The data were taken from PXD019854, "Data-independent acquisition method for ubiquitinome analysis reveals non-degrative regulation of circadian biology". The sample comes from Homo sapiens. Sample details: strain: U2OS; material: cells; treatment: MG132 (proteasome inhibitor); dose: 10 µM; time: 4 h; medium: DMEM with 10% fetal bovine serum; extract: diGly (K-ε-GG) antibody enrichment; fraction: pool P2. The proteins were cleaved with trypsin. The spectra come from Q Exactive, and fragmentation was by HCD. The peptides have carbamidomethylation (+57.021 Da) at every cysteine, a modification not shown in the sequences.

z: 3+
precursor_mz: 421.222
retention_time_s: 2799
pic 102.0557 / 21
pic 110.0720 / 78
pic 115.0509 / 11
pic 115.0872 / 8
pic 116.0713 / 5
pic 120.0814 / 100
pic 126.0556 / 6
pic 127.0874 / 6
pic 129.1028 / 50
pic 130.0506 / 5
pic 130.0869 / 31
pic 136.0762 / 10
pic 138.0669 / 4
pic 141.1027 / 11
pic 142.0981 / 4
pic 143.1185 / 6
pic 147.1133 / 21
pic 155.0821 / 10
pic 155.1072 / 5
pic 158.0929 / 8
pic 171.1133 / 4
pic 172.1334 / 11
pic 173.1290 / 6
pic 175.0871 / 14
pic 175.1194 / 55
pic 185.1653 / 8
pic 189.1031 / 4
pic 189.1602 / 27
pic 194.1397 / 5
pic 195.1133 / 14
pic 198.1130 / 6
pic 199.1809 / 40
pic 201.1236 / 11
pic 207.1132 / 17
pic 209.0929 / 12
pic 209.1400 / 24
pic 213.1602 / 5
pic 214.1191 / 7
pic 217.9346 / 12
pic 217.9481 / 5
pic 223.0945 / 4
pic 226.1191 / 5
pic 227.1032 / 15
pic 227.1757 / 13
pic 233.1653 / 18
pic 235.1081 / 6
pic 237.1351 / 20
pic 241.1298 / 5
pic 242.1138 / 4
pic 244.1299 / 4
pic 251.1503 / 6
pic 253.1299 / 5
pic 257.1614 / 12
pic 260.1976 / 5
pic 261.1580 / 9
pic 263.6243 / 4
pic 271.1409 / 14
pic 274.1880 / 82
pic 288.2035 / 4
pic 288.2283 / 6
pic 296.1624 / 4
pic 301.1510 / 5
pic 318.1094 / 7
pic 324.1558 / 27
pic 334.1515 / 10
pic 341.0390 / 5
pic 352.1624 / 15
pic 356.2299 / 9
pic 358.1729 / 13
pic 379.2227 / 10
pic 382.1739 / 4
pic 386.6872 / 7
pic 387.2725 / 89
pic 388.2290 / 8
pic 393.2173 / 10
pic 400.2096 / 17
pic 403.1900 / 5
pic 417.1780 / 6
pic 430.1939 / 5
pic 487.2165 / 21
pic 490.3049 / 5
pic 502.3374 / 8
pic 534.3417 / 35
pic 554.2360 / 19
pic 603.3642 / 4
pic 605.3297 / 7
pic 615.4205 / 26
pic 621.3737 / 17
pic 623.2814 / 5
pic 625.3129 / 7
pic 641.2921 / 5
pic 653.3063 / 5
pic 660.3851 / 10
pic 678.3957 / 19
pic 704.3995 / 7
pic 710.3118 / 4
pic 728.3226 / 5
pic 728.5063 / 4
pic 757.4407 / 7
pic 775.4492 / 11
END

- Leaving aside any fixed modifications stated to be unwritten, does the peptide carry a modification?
  The answer is yes: a diglycine remnant of ubiquitin on K2.

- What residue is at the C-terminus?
  Arginine (R)

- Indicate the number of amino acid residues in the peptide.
  Length: 10 residues.

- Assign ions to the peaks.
  y1 (175.1194), y2 (274.1880), y3 (387.2725), y3²⁺ (194.1397), y4 (534.3417), y5 (621.3737), y6 (678.3957), y7 (775.4492), y7²⁺ (388.2290), b2 (358.1729), b3 (487.2165), b5 (641.2921), b6 (728.3226), y1-NH3 (158.0929), y2-NH3 (257.1614), y5-H2O (603.3642), y6-H2O (660.3851), y7-H2O (757.4407), y7-H2O²⁺ (379.2227), b3-H2O²⁺ (235.1081), b5-H2O (623.2814), b6-H2O (710.3118), internal PGS (242.1138), Imm-E (102.0557), Imm-F (120.0814)

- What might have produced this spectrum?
  DK[+114.0429]EPGSFIVR
Reliability: high
Lower-ranked matches: none in contention

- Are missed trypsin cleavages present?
  It has none.

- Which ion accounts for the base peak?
  The peak at m/z 120.0814 belongs to Imm-F, i.e. the immonium ion of phenylalanine.